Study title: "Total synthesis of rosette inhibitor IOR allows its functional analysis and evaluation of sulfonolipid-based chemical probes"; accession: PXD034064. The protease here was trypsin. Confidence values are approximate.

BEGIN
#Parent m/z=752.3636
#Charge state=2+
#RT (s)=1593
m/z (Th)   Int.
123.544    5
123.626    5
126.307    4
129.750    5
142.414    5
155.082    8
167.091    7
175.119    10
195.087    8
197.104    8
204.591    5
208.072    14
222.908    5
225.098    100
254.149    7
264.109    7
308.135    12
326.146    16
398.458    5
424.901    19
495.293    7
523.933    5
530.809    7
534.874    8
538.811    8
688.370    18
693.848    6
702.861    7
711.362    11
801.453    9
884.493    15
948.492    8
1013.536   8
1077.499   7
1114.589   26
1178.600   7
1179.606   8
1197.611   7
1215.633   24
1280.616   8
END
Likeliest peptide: SHTTEM(ox)LGTLQNR
Match probability: 0.99
Modified residues: oxidation on M6
Calculated mass: 1502.7147 Da
Precursor mass error: -1.4 ppm
Cleavages seen: 6 of 12
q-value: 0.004
Source protein: protein-tyrosine-phosphatase (PTSG_01317, F2TZZ9)
Protein positions: 535-547
Measured neutral mass: 1502.713 Da
Residues whose order the peaks leave open: S1-H2, T4-E5, G8-N12
What each peak is:
* 225.10 = b2
* 1114.59 = y10-CH4SO
* 1215.63 = y11-CH4SO
* 688.37 = y6
* 326.15 = b3
* 884.49 = y8-CH4SO
* 308.14 = b3-H2O
* 175.12 = y1
* 801.45 = y7
* 1013.54 = y9-CH4SO
* 197.10 = a2
* 948.49 = y8